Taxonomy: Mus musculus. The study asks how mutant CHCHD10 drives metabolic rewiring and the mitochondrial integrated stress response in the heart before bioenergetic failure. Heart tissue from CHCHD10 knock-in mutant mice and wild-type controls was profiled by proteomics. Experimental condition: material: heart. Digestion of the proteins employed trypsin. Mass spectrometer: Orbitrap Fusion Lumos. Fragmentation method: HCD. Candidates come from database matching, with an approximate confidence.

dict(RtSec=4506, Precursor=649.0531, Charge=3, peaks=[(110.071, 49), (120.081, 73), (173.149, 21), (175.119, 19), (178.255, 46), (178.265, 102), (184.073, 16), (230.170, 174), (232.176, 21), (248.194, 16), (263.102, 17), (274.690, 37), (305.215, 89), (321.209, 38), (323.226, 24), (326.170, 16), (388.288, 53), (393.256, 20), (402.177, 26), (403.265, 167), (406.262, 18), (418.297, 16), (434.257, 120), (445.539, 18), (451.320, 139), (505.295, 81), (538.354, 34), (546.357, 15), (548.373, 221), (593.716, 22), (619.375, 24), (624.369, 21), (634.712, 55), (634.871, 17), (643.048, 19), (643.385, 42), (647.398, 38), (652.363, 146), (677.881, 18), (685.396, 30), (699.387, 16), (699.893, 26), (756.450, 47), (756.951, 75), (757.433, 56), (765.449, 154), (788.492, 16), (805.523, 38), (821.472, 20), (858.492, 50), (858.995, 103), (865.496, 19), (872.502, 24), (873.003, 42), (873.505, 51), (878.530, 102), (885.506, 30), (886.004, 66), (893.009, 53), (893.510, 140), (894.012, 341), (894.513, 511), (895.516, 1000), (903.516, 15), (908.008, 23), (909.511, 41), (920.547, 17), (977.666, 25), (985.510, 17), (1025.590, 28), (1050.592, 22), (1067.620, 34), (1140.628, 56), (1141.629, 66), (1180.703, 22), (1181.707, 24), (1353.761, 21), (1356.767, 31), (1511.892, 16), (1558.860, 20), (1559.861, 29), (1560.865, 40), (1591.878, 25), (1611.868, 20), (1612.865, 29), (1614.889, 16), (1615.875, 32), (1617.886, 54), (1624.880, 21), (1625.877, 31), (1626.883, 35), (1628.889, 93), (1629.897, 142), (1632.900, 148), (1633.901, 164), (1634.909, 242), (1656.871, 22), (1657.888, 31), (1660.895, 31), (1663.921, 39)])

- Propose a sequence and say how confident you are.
  (tmtpro)-EAFLLFDRTPK(tmtpro)
Posterior probability: 99%

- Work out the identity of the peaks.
  120.081 immonium F
274.690 y2²⁺
305.215 whole tag
403.265 y4²⁺
406.262 a1
434.257 b1
451.320 y1
505.295 b2
548.373 y2
624.369 a3
643.048 precursor-H2O³⁺
643.385 precursor-H2O³⁺+i
647.398 y8²⁺
652.363 b3
699.387 b9²⁺
699.893 b9²⁺+i
756.450 y10²⁺
756.951 y10²⁺+i
765.449 b4
788.492 y4-NH3
805.523 y4
878.530 b5
903.516 y5-NH3
920.547 y5
1050.592 y6-NH3
1067.620 y6
1140.628 b7
1141.629 b7+i
1180.703 y7
1181.707 y7+i
1511.892 y10

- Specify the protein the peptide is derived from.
  Myosin light chain 3 (Myl3, P09542), residues 65 to 75.